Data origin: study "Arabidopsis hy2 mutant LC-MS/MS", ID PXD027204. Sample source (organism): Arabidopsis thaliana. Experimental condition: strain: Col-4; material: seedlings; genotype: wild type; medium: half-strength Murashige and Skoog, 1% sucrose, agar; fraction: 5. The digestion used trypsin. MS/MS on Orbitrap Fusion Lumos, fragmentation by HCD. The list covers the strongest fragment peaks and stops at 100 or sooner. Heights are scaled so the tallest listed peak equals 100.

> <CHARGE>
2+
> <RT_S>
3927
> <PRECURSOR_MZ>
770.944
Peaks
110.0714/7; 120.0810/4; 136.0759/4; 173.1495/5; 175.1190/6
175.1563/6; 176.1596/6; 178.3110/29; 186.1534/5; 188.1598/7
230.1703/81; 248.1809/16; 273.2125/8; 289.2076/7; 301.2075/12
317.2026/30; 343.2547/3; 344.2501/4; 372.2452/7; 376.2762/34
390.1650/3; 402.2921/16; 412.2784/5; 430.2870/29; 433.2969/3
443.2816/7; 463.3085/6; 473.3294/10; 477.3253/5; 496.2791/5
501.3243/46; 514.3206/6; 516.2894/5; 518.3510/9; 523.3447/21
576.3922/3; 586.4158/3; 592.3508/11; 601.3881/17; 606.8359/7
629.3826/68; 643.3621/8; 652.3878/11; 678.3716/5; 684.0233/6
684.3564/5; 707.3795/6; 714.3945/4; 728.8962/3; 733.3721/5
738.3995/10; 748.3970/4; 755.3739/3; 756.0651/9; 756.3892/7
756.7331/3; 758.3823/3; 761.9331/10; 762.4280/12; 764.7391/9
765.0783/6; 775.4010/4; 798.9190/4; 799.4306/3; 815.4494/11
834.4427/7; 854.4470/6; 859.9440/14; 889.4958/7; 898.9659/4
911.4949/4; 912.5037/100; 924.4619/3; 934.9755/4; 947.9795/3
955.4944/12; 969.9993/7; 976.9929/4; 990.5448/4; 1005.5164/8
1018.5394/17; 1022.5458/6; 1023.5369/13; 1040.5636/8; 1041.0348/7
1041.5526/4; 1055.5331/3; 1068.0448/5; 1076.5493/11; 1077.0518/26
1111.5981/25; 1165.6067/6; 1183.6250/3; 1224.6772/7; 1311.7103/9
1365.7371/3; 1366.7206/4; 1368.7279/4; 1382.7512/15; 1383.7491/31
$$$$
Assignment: [+229.1629]-SIAQPYEFK[+229.1629] - 99%
Modified residues: a TMT 6/10/11-plex tag on the N-terminus and a TMT 6/10/11-plex tag on K9; Molecular formula: C67[13C]8H115N13[15N]2O19; Bond coverage: 8 of 8; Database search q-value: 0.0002; Precursor neutral mass: 1539.873 Da; Stretches of unproven order: none
Annotated peaks: 120.08 is immonium F, 136.08 is immonium Y, 230.17 is intact tag, 289.21 is a1+, 317.20 is b1+, 376.28 is y1+, 390.17 is PYE internal, 402.29 is a2+, 412.28 is b2-H2O+, 430.29 is b2+, 473.33 is a3+, 501.32 is b3+, 523.34 is y2+, 601.39 is a4+, 629.38 is b4+, 652.39 is y3+, 761.93 is prec-H2O++, 762.43 is prec-NH3++, 815.45 is y4+, 889.50 is b6+, 912.50 is y5+, 990.54 is a7+, 1018.54 is b7+, 1022.55 is y6-H2O+, 1023.54 is y6-NH3+, 1040.56 is y6+, 1111.60 is y7+, 1165.61 is b8+, 1224.68 is y8+